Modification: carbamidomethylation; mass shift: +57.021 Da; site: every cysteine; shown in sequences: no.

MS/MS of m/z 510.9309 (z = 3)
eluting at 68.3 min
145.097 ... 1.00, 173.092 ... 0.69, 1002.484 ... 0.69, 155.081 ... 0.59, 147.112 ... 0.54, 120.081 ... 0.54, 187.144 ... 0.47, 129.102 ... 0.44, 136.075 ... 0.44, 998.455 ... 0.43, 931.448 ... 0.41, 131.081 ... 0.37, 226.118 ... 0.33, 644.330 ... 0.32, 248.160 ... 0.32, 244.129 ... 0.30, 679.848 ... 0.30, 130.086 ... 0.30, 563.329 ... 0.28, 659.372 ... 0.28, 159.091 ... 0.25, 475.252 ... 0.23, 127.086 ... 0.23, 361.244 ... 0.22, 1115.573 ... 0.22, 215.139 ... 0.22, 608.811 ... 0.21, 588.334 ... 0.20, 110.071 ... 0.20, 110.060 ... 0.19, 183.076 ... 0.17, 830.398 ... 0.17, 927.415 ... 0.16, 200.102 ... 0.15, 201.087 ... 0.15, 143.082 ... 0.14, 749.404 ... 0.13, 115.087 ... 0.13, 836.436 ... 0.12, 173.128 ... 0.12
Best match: ATAATLATFNADLTK with a sodium ion in place of a proton (+21.982 Da) (unlocalised) [0.90]
Observed mass: 1529.771 Da
Interpreted peaks:
- 115.087: AA-CO internal
- 120.081: F immonium
- 129.102: y1-H2O
- 130.086: y1-NH3
- 143.082: AA internal
- 145.097: a2
- 147.112: y1
- 155.081: b2-H2O
- 173.092: b2
- 187.144: TL-CO internal
- 215.139: TL internal
- 226.118: b3-H2O
- 244.129: b3
- 248.160: y2
- 361.244: y3
- 608.811: y11^2
- 644.330: y12^2
- 679.848: y13^2
- 830.398: y7
- 931.448: y8
- 1002.484: y9
- 1115.573: y10

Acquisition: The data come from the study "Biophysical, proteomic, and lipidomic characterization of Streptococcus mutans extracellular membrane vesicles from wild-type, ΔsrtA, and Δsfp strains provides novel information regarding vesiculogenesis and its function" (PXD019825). In terms of species, the sample is from Streptococcus mutans serotype C. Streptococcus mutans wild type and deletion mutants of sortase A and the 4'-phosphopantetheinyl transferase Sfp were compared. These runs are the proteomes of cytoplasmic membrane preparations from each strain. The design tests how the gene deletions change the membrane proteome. Sample conditions: material: cytoplasmic membrane; medium: Terleckyj defined medium; genotype: srtA deletion. The proteins underwent trypsin digestion. The instrument used was Q Exactive HF.